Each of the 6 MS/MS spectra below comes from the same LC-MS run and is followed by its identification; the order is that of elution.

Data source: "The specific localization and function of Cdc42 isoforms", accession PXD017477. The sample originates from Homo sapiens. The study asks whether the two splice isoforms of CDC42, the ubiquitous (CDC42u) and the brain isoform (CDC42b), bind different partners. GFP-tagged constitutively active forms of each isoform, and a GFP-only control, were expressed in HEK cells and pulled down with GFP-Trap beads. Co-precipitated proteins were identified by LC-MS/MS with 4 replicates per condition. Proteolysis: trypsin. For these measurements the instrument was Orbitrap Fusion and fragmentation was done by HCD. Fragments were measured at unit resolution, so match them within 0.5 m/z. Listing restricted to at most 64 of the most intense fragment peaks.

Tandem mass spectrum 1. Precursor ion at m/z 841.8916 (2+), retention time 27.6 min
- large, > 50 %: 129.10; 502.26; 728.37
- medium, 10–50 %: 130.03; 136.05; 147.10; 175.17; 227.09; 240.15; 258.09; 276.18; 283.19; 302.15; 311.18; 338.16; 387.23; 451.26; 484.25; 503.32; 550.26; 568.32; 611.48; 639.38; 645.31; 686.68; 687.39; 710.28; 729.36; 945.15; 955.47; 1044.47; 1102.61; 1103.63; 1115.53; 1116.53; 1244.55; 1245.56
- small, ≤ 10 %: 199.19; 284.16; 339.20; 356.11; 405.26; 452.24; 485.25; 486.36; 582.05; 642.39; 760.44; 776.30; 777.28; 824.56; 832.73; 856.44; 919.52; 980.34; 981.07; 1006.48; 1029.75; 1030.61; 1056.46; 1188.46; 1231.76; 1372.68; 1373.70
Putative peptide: YFKEACNVPEPEEK
Probability: 0.90
Next best: n/a
Taxon: Homo sapiens
Peaks accounted for: 129.10 (y1-H2O) | 147.10 (y1) | 258.09 (y2-H2O) | 276.18 (y2) | 283.19 (a2) | 311.18 (b2) | 387.23 (y3-H2O) | 405.26 (y3) | 484.25 (y4-H2O) | 502.26 (y4) | 503.32 (y4 M+1) | 550.26 (b4-H2O) | 568.32 (b4) | 639.38 (b5) | 710.28 (y6-H2O) | 728.37 (y6) | 729.36 (y6 M+1) | 760.44 (y13(2+)) | 832.73 (precursor-H2O(2+)) | 856.44 (b7) | 955.47 (b8) | 1044.47 (y9) | 1115.53 (y10) | 1116.53 (y10 M+1) | 1244.55 (y11) | 1245.56 (y11 M+1) | 1372.68 (y12) | 1373.70 (y12 M+1)

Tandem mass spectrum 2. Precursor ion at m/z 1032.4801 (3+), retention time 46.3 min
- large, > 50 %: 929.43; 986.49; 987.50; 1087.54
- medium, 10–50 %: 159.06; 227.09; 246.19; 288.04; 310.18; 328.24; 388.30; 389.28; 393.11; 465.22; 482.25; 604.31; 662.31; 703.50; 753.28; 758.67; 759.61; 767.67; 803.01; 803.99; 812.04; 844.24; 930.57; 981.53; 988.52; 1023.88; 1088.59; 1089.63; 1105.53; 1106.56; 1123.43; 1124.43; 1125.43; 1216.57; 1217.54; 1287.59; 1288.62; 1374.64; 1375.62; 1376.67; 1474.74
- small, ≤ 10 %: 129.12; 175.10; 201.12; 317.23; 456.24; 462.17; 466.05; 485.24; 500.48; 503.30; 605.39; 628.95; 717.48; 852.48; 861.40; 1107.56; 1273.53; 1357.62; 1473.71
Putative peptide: EASACPGHVEAAPETTAVSAETGPEVTDAAAR
Probability: 0.90
Next best: n/a
Taxon: Homo sapiens
Peaks accounted for: 159.06 (y3(2+)) | 175.10 (y1) | 201.12 (b2) | 246.19 (y2) | 288.04 (b3) | 317.23 (y3) | 388.30 (y4) | 462.17 (b5) | 465.22 (y9(2+)) | 485.24 (y5-H2O) | 503.30 (y5) | 604.31 (y6) | 605.39 (y6 M+1) | 703.50 (y7) | 753.28 (b8) | 803.01 (b17-H2O(2+)) | 812.04 (b17(2+)) | 852.48 (b18-H2O(2+) or b9) | 861.40 (b18(2+)) | 929.43 (y9) | 930.57 (y9 M+1) | 981.53 (b10) | 986.49 (y10) | 987.50 (y10 M+1) | 1087.54 (y11) | 1088.59 (y11 M+1) | 1105.53 (b12-H2O) | 1106.56 (b12-H2O M+1) | 1123.43 (b12) | 1216.57 (y12) | 1217.54 (y12 M+1) | 1287.59 (y13) | 1288.62 (y13 M+1) | 1357.62 (y14-NH3) | 1374.64 (y14) | 1375.62 (y14 M+1) | 1473.71 (y15) | 1474.74 (y31-H2O(2+))

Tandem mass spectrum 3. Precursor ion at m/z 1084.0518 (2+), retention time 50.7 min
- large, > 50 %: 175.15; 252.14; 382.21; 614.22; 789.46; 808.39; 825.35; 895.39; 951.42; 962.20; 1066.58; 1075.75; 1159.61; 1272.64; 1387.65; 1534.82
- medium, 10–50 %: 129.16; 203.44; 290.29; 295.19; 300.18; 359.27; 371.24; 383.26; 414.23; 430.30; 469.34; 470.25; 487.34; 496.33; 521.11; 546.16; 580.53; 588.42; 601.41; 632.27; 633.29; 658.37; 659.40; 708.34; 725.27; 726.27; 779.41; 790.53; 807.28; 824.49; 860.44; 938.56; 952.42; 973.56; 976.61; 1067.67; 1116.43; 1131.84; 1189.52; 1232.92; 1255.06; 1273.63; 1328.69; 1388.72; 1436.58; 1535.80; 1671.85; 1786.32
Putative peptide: MLHNHFDLSVIELKAEDR
Probability: 0.99
Next best: n/a
Taxon: Homo sapiens
Peaks accounted for: 175.15 (y1) | 290.29 (y2) | 382.21 (b3) | 383.26 (b3 M+1) | 496.33 (b4) | 580.53 (y10(2+)) | 633.29 (b5) | 860.44 (y7) | 895.39 (b7) | 962.20 (y16(2+)) | 973.56 (y8) | 1159.61 (y10) | 1272.64 (y11) | 1273.63 (y11 M+1) | 1387.65 (y12) | 1388.72 (y12 M+1) | 1436.58 (b12) | 1534.82 (y13) | 1535.80 (y13 M+1) | 1671.85 (y14)

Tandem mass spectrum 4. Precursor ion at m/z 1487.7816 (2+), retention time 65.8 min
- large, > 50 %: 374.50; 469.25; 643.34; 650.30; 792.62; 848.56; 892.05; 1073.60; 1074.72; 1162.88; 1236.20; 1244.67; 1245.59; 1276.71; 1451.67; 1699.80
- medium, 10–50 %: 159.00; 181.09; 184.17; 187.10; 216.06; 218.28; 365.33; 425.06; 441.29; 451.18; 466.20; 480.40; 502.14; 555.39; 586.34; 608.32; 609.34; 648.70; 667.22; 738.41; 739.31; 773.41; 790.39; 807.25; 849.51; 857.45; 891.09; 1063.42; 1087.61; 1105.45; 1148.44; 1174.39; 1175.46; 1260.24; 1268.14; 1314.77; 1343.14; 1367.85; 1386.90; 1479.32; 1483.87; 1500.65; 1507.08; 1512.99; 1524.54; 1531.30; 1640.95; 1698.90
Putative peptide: GTQSLPTASASKFPSSGPVTPQPTALTFAK
Probability: 0.90
Next best: n/a
Taxon: Homo sapiens
Peaks accounted for: 159.00 (b2) | 218.28 (y2) | 365.33 (y3) | 466.20 (y4) | 469.25 (b5-H2O) | 650.30 (y6) | 667.22 (b7-H2O) | 738.41 (b8-H2O) | 848.56 (y8) | 849.51 (y8 M+1) | 1073.60 (y10) | 1074.72 (y10 M+1) | 1244.67 (y25(2+)) | 1276.71 (b13) | 1698.90 (y17) | 1699.80 (y17 M+1)

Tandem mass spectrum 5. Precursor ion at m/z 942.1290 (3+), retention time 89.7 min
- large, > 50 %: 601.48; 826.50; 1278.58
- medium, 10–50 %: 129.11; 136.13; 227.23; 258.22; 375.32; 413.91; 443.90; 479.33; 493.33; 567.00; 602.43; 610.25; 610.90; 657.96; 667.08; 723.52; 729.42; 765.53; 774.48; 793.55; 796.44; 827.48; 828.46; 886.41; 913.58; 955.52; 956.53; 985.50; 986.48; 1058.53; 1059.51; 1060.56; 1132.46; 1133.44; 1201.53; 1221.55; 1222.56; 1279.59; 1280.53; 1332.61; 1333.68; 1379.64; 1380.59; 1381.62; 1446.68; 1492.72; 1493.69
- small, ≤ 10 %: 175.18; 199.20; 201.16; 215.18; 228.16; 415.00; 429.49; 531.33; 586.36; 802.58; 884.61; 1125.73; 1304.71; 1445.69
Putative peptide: ARHGGEDYVFSLLTGYCEPPTGVSLR
Probability: 0.90
Next best: n/a
Taxon: Homo sapiens
Peaks accounted for: 136.13 (imm. Y) | 175.18 (y1) | 375.32 (y3) | 413.91 (y8(2+)) | 443.90 (b8(2+)) | 479.33 (b5) | 493.33 (b9(2+)) | 531.33 (y5) | 567.00 (b10(2+)) | 610.25 (b11(2+)) | 667.08 (b12(2+) or b18(3+)) | 723.52 (b13(2+)) | 729.42 (y7) | 793.55 (b15-H2O(2+)) | 802.58 (b15(2+)) | 826.50 (y8) | 827.48 (y8 M+1) | 886.41 (b8) | 955.52 (y9) | 956.53 (y9 M+1) | 985.50 (b9) | 986.48 (b9 M+1) | 1058.53 (y10) | 1059.51 (y10 M+1) | 1132.46 (b10) | 1201.53 (b11-H2O) | 1221.55 (y11) | 1222.56 (y11 M+1) | 1278.58 (y12) | 1279.59 (y12 M+1) | 1332.61 (b12) | 1333.68 (b12 M+1) | 1379.64 (y13) | 1380.59 (y13 M+1) | 1445.69 (b13) | 1492.72 (y14) | 1493.69 (y14 M+1)

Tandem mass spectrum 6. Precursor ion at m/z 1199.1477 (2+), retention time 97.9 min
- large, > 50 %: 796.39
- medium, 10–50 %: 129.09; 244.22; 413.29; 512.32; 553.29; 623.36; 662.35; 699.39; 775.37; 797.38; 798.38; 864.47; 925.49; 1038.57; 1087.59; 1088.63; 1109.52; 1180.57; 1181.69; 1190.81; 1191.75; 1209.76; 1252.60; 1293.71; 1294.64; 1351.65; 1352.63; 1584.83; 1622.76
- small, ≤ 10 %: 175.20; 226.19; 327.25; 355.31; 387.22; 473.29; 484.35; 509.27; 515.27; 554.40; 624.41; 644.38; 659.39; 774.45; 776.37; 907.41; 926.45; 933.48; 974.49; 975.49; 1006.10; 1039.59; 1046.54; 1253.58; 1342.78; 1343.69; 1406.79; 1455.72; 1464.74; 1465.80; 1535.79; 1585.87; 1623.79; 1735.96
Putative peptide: AVTDKFLSAIVSSVDKIPYGMR
Probability: 0.99
Next best: n/a
Taxon: Homo sapiens
Peaks accounted for: 175.20 (y1) | 244.22 (a3) | 387.22 (b4) | 509.27 (y4-NH3) | 515.27 (b5) | 623.36 (y5) | 624.41 (y5 M+1) | 644.38 (b6-H2O) | 662.35 (b6) | 775.37 (b7) | 776.37 (b7 M+1) | 864.47 (y7) | 933.48 (b9) | 1006.10 (y18(2+)) | 1046.54 (b10) | 1252.60 (y11) | 1253.58 (y11 M+1) | 1351.65 (y12) | 1352.63 (y12 M+1) | 1464.74 (y13) | 1465.80 (y13 M+1) | 1535.79 (y14) | 1622.76 (y15) | 1623.79 (y15 M+1) | 1735.96 (y16)